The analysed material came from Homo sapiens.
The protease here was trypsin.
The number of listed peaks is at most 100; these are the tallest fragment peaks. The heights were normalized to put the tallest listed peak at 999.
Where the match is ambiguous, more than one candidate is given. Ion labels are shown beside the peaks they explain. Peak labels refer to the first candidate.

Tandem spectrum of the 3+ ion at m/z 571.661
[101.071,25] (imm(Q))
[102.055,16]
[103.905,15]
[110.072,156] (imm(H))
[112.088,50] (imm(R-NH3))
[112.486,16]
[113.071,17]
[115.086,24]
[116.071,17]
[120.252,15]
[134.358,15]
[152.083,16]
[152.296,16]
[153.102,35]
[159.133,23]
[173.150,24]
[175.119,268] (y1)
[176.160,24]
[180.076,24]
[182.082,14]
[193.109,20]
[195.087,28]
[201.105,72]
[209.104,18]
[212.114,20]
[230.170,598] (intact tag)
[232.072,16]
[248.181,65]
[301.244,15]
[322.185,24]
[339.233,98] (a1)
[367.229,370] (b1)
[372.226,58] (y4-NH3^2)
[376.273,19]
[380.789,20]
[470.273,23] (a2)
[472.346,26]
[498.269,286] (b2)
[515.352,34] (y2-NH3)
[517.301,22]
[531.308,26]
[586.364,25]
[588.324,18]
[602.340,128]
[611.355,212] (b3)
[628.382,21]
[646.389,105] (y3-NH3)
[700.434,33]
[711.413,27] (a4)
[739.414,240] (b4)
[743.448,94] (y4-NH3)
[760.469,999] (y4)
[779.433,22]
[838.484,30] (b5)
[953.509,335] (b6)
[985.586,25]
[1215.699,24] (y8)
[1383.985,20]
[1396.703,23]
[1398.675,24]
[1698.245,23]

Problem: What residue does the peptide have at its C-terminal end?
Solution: The residue is arginine (R).

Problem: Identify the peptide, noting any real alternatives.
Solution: [+229.1629]-HMLQVDPMK[+229.1629]R
Probability: 0.99

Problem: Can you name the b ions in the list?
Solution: b1, b2, b3, b4, b5 and b6.

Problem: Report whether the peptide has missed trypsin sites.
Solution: 1 found, after K9.

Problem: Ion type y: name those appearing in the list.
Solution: y1, y4 and y8.